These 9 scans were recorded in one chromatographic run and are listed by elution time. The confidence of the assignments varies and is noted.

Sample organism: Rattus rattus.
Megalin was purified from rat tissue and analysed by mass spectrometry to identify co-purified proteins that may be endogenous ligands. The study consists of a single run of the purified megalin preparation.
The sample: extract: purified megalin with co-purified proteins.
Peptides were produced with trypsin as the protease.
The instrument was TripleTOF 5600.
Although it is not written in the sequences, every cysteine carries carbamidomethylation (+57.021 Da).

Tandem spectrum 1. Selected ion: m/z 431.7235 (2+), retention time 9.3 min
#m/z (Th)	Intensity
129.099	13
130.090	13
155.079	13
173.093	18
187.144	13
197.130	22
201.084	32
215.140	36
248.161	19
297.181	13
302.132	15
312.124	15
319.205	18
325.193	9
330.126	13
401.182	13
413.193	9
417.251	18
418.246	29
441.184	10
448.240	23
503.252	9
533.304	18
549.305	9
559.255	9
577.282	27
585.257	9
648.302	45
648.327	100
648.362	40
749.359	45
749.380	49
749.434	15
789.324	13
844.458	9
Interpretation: ITAEEATK
Reliability: 0.85
Monoisotopic mass: 861.4444 Da | Matched intensity: 39% | Order not fixed by the main ion series: E5-A6, T7-K8
Peak identities: 187.14 a2, 197.13 b2-H2O, 215.14 b2, 248.16 y2, 302.13 int(TAE), 448.24 y4, 577.28 y5, 648.33 y6, 749.36 y7

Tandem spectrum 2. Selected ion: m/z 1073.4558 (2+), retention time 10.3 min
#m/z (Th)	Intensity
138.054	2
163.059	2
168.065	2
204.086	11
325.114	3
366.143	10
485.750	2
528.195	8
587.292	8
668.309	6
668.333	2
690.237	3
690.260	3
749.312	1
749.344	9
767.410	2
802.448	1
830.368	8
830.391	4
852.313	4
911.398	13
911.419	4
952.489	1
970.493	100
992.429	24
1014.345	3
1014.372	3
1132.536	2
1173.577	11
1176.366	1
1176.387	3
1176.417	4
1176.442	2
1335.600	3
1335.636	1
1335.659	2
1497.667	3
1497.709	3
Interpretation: unassigned

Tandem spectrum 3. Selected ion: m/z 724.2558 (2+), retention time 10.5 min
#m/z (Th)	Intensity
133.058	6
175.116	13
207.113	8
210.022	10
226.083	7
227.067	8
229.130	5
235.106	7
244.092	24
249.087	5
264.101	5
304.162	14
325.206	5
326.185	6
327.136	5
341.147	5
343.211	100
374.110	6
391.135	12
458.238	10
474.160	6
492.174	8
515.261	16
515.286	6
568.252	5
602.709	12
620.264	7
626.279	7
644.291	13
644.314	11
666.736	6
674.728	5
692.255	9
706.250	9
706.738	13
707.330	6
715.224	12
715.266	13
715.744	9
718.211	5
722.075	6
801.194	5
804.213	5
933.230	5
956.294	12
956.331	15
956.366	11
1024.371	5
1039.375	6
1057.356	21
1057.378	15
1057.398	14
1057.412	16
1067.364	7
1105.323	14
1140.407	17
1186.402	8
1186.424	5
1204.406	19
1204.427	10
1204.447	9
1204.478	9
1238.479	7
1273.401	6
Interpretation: no confident match

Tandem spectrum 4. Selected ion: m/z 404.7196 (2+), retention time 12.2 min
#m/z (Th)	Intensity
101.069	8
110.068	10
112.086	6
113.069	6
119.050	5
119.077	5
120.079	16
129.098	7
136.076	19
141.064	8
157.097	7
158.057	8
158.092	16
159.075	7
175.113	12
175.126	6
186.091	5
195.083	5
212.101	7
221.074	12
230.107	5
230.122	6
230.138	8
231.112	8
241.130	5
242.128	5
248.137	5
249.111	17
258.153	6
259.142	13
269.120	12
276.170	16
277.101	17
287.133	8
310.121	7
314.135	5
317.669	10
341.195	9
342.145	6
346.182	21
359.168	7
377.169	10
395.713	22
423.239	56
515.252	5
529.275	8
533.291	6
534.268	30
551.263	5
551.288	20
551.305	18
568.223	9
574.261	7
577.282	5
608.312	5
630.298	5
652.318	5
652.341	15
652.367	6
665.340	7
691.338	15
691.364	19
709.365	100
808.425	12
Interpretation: VGTQFTR
Reliability: 0.85
Monoisotopic mass: 807.4239 Da | Matched intensity: 54% | Order not fixed by the main ion series: T6-R7
Peak identities: 112.09 imm R-NH3, 120.08 imm F, 141.06 int(GT-H2O), 157.10 b2, 158.09 y1-NH3, 159.08 int(GT), 258.15 y2-H2O, 259.14 y2-NH3, 276.17 y2, 287.13 int(GTQ), 317.67 y5-H2O++, 346.18 y6-H2O++, 395.71 precursor-H2O++, 423.24 y3, 515.25 b5-H2O, 533.29 y4-H2O, 534.27 y4-NH3, 551.29 y4, 652.34 y5, 691.36 y6-H2O, 709.37 y6

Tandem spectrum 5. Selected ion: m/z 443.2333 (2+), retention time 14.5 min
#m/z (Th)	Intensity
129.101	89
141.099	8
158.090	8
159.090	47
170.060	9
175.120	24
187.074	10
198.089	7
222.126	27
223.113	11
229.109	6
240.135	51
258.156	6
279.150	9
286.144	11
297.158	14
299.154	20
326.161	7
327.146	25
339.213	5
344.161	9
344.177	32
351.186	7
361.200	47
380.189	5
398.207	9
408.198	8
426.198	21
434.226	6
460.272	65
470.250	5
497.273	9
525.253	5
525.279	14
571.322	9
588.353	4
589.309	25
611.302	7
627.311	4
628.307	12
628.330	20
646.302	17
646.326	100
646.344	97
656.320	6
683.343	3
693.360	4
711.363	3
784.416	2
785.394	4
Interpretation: unidentified

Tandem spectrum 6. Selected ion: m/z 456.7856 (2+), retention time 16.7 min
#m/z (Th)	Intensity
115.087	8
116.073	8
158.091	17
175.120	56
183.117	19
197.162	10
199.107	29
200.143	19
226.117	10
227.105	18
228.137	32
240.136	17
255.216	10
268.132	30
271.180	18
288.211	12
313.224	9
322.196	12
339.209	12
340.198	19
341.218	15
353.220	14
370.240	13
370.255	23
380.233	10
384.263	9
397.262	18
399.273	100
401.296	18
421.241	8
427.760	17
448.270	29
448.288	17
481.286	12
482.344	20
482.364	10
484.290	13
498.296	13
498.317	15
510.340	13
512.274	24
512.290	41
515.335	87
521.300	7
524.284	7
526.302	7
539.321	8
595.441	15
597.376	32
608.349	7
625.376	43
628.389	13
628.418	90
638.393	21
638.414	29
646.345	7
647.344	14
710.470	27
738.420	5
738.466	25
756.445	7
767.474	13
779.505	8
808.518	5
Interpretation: no confident match

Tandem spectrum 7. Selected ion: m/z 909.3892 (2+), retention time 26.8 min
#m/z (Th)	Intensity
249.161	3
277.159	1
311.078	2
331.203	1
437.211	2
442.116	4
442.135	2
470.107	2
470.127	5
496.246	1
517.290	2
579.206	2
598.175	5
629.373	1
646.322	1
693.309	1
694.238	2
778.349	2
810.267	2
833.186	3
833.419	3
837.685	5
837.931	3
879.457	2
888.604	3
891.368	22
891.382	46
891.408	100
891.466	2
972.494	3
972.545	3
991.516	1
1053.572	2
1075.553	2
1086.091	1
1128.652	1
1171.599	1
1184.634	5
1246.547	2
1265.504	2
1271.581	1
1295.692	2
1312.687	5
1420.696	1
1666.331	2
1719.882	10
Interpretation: unknown

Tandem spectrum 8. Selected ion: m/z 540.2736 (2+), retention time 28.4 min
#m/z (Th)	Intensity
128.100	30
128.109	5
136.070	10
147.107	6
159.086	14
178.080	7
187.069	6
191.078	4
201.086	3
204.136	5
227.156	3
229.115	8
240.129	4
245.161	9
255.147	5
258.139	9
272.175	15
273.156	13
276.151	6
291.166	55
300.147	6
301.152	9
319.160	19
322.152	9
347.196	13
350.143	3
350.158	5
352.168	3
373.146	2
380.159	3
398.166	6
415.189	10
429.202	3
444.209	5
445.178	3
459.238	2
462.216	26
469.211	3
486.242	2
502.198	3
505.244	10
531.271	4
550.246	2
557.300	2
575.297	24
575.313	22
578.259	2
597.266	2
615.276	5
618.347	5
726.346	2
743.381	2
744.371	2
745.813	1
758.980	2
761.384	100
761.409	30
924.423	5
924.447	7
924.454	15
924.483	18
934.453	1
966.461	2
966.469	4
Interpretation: no reliable match

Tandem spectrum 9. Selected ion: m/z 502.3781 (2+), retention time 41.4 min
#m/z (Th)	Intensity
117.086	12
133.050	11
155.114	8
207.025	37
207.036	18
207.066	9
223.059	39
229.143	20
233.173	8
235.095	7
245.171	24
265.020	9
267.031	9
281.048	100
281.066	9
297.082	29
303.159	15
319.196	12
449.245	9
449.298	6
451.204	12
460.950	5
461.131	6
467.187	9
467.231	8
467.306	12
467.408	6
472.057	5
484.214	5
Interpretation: no peptide assigned